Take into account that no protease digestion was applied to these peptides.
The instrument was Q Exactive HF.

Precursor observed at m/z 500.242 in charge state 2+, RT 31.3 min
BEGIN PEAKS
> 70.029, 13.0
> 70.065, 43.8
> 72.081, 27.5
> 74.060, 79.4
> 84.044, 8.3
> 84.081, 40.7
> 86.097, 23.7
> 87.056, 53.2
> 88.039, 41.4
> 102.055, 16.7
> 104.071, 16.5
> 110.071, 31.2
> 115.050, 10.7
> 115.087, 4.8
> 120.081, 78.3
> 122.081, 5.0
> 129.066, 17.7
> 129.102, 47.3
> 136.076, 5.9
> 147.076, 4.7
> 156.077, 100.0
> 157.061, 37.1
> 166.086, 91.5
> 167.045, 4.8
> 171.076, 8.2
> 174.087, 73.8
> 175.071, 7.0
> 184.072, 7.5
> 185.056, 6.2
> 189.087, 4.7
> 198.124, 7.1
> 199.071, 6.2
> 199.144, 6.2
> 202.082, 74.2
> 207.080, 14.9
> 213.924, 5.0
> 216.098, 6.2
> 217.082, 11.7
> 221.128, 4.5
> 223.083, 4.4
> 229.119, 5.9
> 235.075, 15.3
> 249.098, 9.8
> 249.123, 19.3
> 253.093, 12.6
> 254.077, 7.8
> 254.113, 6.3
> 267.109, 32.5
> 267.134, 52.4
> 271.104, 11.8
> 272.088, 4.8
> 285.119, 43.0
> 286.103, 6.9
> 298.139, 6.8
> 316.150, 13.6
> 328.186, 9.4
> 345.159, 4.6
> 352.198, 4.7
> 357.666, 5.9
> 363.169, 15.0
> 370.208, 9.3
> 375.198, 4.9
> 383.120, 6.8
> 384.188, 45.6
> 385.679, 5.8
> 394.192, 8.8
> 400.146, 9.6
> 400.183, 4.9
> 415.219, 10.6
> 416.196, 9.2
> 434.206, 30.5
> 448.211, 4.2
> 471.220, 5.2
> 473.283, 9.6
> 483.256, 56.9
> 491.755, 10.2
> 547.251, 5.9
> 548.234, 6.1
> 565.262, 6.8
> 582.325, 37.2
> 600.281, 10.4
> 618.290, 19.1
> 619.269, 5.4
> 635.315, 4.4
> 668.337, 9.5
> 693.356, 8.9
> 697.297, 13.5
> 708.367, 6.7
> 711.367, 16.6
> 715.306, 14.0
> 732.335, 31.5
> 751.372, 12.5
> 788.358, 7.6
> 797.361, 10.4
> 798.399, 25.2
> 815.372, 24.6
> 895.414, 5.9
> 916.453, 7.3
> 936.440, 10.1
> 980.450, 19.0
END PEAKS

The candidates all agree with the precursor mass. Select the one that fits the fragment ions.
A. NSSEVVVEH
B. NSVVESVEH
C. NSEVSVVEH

A fits best. Number of matched b and y ions: 8 for A, 6 for B and 6 for C.

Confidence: 99%
Identified fragments: {"72.081": "immonium V", "84.044": "immonium E-H2O", "87.056": "a1", "102.055": "immonium E", "110.071": "immonium H", "156.077": "y1", "174.087": "a2", "184.072": "b2-H2O", "185.056": "b2-NH3", "202.082": "b2", "267.109": "y2-H2O", "271.104": "b3-H2O", "272.088": "b3-NH3", "285.119": "y2", "298.139": "SEV-H2O internal", "316.150": "SEV internal", "328.186": "EVV internal", "384.188": "y3", "400.146": "b4-H2O", "415.219": "SEVV internal", "483.256": "y4", "582.325": "y5", "693.356": "y6-H2O", "711.367": "y6", "798.399": "y7"}
Another precursor seems to contribute: M[Oxidation]SKAPSNTF, 2+, precursor 499.73. Ions: y1 166.086, b2 235.075, y2 267.134, b3 363.169, b4 434.206, y5 565.262, b6 618.290, b7 732.335